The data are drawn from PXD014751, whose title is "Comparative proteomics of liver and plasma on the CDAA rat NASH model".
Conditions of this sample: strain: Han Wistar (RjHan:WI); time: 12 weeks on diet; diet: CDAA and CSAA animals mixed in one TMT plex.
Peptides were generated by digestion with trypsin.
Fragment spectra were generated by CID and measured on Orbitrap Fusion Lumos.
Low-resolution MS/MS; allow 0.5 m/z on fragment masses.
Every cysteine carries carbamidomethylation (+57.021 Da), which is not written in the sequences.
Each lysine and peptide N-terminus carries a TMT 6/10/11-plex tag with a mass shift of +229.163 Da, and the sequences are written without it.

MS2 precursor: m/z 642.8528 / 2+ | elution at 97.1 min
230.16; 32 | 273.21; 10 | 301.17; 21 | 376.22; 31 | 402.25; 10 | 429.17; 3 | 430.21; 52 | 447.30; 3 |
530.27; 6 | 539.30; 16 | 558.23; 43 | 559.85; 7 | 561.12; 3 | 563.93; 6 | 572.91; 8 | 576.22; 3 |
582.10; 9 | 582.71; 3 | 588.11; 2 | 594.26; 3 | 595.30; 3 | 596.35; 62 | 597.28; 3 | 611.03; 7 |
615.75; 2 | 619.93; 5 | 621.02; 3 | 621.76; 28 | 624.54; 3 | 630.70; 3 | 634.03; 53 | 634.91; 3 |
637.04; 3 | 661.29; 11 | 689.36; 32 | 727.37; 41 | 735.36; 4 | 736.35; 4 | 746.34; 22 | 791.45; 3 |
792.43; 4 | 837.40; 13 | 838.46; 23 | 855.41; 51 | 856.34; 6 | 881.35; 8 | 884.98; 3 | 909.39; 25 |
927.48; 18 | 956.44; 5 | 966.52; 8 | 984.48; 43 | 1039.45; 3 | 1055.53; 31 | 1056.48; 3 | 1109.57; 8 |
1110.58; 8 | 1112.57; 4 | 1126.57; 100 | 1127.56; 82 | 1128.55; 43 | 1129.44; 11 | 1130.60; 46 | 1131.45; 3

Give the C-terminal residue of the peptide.
Lysine, i.e. K.

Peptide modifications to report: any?
Nope.

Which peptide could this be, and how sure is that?
  AEQMGYK (confidence 99%)

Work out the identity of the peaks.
{"a1": 273.21, "b1": 301.17, "y1": 376.22, "a2": 402.25, "b2": 430.21, "a3": 530.27, "y2": 539.30, "b3": 558.23, "y3": 596.35, "y3 13C": 597.28, "prec-H2O 2+": 634.03, "a4": 661.29, "b4": 689.36, "y4": 727.37, "b5": 746.34, "y5-H2O": 837.40, "y5-NH3": 838.46, "y5": 855.41, "y5 13C": 856.34, "b6": 909.39, "y6-H2O": 966.52, "y6": 984.48}

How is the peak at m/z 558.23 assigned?
m/z 558.23, ion b3, the first 3 residues (AEQ), charge 1+.

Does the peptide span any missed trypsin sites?
No, none.

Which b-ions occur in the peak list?
b1, b2, b3, b4, b5 and b6.